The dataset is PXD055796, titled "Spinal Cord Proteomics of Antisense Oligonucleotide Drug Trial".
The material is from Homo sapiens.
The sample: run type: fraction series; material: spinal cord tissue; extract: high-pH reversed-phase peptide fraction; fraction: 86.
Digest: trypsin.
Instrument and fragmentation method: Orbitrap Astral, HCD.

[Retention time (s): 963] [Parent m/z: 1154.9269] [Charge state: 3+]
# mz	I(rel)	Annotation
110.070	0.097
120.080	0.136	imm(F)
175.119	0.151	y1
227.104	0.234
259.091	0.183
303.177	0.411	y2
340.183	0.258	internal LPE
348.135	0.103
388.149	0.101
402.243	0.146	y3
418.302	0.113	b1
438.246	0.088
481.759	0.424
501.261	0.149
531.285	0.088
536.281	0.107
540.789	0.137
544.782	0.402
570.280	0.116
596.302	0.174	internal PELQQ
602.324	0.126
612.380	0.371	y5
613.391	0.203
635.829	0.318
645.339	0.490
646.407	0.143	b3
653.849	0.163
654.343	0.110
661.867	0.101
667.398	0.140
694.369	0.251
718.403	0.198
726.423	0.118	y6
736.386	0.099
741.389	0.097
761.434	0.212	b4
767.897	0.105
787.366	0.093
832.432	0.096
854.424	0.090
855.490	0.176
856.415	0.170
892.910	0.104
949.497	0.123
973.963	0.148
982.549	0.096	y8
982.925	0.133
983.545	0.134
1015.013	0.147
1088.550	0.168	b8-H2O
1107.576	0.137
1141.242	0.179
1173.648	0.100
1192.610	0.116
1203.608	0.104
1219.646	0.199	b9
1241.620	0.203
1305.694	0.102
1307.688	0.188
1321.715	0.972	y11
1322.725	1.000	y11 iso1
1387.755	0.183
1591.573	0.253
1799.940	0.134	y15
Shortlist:
* (+304.21)-LDLDNSGSLSVEEFMSLPELQQNPLVQR (confidence 0.90)
Modified residues: a TMTpro tag on the N-terminus
Molecular formula: C144[13C]7H245N37[15N]2O51S
Calculated monoisotopic mass: 3461.7673 Da
Error: -2.4 ppm
Bond coverage: 12 of 27
Protein: Calcineurin subunit B type 1 (PPP3R1, P63098)
Taxon: Homo sapiens
Order not shown by the fragments: D2-L3, N5-L9, S10-E13, F14-L17, P18-L20, P24-L25